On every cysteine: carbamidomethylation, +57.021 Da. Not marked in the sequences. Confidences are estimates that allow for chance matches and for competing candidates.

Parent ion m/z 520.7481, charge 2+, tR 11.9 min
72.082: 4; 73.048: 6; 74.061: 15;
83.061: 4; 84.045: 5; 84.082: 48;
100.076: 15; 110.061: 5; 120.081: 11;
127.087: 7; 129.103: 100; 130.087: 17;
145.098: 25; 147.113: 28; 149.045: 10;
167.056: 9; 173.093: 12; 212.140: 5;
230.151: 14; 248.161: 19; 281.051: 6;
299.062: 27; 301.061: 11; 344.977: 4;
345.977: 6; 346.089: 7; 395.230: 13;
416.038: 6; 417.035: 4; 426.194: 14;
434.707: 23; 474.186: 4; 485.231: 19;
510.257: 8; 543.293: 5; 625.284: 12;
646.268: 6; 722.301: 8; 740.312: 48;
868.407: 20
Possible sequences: {"ATKDDDFTK": "99%"}
Modified residues: none
Molecular formula: C44H69N11O18
Theoretical neutral mass: 1039.4822 Da
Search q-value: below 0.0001
From protein: Translation initiation factor IF2/IF5 domain-containing protein (FUG_LOCUS179050, A0A2H3GNT0)
Position in protein: 127-135
Species: Gibberella zeae
Observed mass: 1039.482 Da
Peaks accounted for: 74.061 [imm T] | 84.082 [imm K-NH3] | 120.081 [imm F] | 129.103 [y1-H2O] | 130.087 [y1-NH3] | 145.098 [a2] | 147.113 [y1] | 173.093 [b2] | 230.151 [y2-H2O] | 248.161 [y2] | 346.089 [int DDD] | 395.230 [y3] | 426.194 [y7-NH3(2+)] | 434.707 [y7(2+)] | 474.186 [int KDDD] | 485.231 [y8(2+)] | 510.257 [y4] | 625.284 [y5] | 646.268 [b6] | 722.301 [y6-H2O] | 740.312 [y6] | 868.407 [y7]

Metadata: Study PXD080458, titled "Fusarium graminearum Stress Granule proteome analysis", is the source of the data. The material is from Fusarium graminearum. Sample conditions: extract: stress granule-enriched fraction. Cleavage enzyme: trypsin. The instrument was Q Exactive.